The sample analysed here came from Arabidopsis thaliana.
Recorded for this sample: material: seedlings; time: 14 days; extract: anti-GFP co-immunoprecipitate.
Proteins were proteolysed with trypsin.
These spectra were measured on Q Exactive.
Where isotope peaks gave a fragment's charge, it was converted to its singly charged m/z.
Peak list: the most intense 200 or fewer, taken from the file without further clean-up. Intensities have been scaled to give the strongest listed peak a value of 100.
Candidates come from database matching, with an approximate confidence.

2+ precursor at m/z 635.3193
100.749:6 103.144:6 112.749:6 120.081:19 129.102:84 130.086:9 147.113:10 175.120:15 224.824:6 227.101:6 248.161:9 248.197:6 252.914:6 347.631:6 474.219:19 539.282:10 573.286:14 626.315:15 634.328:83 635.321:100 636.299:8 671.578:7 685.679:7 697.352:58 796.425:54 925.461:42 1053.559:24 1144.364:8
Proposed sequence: TDKEVSASGFTK
ID confidence: 0.99
Molecular formula: C54H88N14O21
Calculated monoisotopic mass: 1268.6248 Da
Precursor error: -0.6 ppm
Backbone bonds with an ion: 7 of 11
Order not shown by the fragments: T1-D2, S6-A7, S8-F10
Fragment assignments:
y1 +K 147.113
y2 +T 248.161
y5 +SGF 539.282
y7 +SA 697.352
y8 +V 796.425
y9 +E 925.461
y10 +K 1053.559
b4 474.219
b5 +V 573.286
y1-18 129.102
y1-17 130.086
precursor-18(2+) 626.315
precursor(2+) 635.321
Imm-F 120.081